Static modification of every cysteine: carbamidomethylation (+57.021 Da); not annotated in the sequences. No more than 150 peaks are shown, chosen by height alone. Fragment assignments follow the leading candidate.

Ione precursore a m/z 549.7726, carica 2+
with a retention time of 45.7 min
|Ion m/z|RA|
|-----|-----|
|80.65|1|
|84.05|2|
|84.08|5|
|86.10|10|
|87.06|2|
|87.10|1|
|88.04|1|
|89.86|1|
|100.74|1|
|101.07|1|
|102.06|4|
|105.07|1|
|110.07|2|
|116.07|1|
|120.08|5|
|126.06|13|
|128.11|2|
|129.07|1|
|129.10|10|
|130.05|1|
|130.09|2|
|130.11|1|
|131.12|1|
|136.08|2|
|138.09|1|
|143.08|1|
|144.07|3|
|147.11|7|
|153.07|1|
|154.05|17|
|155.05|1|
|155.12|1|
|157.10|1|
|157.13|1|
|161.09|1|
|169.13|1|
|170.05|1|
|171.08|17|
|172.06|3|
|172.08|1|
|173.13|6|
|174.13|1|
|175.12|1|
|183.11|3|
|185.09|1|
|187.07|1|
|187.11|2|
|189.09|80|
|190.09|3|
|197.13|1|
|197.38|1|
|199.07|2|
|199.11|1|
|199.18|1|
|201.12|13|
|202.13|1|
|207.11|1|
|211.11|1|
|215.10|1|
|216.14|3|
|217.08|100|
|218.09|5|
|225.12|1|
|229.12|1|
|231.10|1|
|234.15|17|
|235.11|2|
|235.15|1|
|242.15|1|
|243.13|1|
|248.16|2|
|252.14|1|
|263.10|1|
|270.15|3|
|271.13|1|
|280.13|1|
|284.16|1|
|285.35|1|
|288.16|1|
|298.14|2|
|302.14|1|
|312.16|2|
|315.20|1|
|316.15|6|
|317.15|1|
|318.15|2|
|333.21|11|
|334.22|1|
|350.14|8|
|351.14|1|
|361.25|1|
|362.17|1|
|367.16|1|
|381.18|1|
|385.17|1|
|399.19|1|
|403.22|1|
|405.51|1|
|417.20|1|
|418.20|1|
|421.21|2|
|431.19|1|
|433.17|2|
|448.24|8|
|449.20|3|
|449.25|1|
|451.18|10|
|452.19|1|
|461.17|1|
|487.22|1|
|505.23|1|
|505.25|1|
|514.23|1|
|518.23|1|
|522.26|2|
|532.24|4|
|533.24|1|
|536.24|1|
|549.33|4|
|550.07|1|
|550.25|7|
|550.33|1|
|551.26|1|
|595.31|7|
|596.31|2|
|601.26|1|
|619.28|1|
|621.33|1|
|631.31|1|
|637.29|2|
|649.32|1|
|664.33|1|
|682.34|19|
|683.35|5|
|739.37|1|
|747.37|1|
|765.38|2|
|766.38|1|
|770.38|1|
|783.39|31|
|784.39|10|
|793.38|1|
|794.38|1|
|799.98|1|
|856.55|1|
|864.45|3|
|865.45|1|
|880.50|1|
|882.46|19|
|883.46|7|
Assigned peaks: 147.11 [y_1 +K] | 234.15 [y_2 +S] | 333.21 [y_3 +V] | 448.24 [y_4 +D] | 595.31 [y_5 +F] | 682.34 [y_6 +S] | 783.39 [y_7 +T] | 882.46 [y_8 +V] | 217.08 [b_2 +SE] | 316.15 [b_3 +V] | 417.20 [b_4 +T] | 129.10 [y_1-H2O] | 130.09 [y_1-NH3] | 216.14 [y_2-H2O] | 315.20 [y_3-H2O] | 664.33 [y_6-H2O] | 765.38 [y_7-H2O] | 864.45 [y_8-H2O] | 199.07 [b_2-H2O] | 298.14 [b_3-H2O] | 399.19 [b_4-H2O] | 189.09 [a_2] | 288.16 [a_3] | 173.13 [internal VT-CO] | 183.11 [internal VT-H2O] | 187.11 [internal VS] | 201.12 [internal VT] | 207.11 [internal SF-CO] | 211.11 [internal EV-H2O] | 215.10 [internal DV] | 229.12 [internal EV] | 235.11 [internal SF] | 263.10 [internal FD] | 302.14 [internal DVS] | 350.14 [internal SFD] | 362.17 [internal FDV] | 449.20 [internal SFDV] | 451.18 [internal TSFD] | 84.05 [Imm-E-H2O] | 84.08 [Imm-K-NH3] | 88.04 [Imm-D] | 102.06 [Imm-E] | 120.08 [Imm-F] | 130.11 [y_1-H2O M+1] | 174.13 [internal VT-CO M+1] | 190.09 [a_2 M+1] | 202.13 [internal VT M+1] | 218.09 [b_2 M+1] | 235.15 [y_2 M+1] | 317.15 [b_3 M+1] | 334.22 [y_3 M+1] | 351.14 [internal SFD M+1] | 418.20 [b_4 M+1] | 449.25 [y_4 M+1] | 452.19 [internal TSFD M+1] | 596.31 [y_5 M+1] | 683.35 [y_6 M+1] | 766.38 [y_7-H2O M+1] | 784.39 [y_7 M+1] | 865.45 [y_8-H2O M+1] | 883.46 [y_8 M+1]
Peptide candidates:
1. SEVTSFDVSK [probable]
Molecular formula: C47H75N11O19 | Calculated mass: 1097.5241 Da | Precursor mass error: +6.0 ppm | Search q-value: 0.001 | Neutral mass: 1097.531 Da

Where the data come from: Enzyme used for proteolysis: trypsin. Acquisition was done on Q Exactive.